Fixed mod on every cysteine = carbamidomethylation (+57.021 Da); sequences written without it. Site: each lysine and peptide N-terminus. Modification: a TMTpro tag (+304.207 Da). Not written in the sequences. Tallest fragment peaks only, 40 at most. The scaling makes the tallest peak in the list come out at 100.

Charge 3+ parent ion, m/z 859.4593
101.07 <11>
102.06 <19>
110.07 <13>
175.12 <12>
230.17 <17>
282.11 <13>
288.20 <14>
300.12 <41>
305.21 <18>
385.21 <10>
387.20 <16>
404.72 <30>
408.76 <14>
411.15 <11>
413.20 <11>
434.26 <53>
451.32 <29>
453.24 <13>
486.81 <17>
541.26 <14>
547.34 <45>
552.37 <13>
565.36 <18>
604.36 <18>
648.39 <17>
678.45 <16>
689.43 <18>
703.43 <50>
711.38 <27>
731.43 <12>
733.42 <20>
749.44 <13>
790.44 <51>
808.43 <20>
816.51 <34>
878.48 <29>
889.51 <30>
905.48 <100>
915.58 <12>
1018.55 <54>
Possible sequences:
* EIWGVEPSDLQIPPPNIPRD [99%]
PTMs: only the fixed ones
Chemical formula: C111[13C]7H183N27[15N]2O35
Bond coverage: 10 of 19
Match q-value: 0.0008
Taxon: Homo sapiens
Peak labels: y(8) at 905.48 | b(6) at 1018.55 | b(1) at 434.26 | b(4) at 790.44 | b(2) at 547.34 | int. PSD at 300.12 | b(5) at 889.51 | y(7) 2+ at 404.72 | y(6) at 711.38 | y(7) at 808.43 | b(3) at 733.42 | Imm-E at 102.06 | intact tag at 305.21 | y(3) at 387.20 | int. PSDLQ at 541.26 | y(8) 2+ at 453.24 | int. PSD-H2O at 282.11 | int. VEPS at 413.20 | Imm-Q at 101.07

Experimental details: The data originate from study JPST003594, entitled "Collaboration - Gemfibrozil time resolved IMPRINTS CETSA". The biological source of the sample is Homo sapiens. Time-resolved IMPRINTS-CETSA (thermal shift proteomics) study of PC3 prostate cancer cells treated with 1 mM gemfibrozil, to find proteins whose thermal stability changes over time after treatment. DMSO control and four treatment times (30 min, 2 h, 6 h, 12 h) in three biological replicates were TMT16-multiplexed per heating temperature and fractionated before LC-MS. Sample conditions: strain: PC3; fraction: 8. For digestion, trypsin was used. Fragment spectra were generated by HCD and measured on Q Exactive.